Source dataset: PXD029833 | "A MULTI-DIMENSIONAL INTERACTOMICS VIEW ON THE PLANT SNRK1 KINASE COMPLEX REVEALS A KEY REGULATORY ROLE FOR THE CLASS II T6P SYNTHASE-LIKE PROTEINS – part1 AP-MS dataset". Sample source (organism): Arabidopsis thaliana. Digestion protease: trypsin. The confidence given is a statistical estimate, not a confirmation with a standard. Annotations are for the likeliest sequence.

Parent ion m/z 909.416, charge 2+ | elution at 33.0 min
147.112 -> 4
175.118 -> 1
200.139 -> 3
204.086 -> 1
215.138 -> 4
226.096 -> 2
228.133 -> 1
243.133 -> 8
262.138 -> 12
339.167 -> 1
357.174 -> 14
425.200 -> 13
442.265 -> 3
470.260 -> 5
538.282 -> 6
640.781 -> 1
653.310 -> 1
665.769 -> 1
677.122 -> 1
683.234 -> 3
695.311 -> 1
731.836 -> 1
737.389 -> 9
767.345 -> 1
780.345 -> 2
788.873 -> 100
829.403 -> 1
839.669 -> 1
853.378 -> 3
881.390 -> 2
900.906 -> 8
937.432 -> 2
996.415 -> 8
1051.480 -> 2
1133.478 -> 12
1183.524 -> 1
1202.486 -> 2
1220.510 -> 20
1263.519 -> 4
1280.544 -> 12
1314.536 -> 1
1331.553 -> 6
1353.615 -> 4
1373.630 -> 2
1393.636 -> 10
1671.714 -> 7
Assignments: 147.112 is y1 +K, 262.138 is y2 +D, 425.200 is y3 +Y, 538.282 is y4 +I, 653.310 is y5 +D, 767.345 is y6 +N, 881.390 is y7 +N, 996.415 is y8 +D, 1133.478 is y9 +H, 1220.510 is y10 +S, 243.133 is b2 +IE, 357.174 is b3 +N, 470.260 is b4 +L, 937.432 is b8, 1051.480 is b9 +N, 1280.544 is b11 +ND, 640.781 is b11++, 1393.636 is b12 +I, 1671.714 is b14 +YD, 1202.486 is y10-H2O, 1331.553 is y11-NH3, 339.167 is b3-H2O, 1263.519 is b11-NH3, 215.138 is a2, 442.265 is a4, 900.906 is precursor-NH3++, 200.139 is internal NL-CO, 228.133 is internal NL
Potential peptides:
  IENLQSHDNNDIYDK: very strong, 99%
Modifications: none
Molecular formula: C76H116N22O30
Bonds covered: 13 of 14
Order not fixed by the main ion series: I1-E2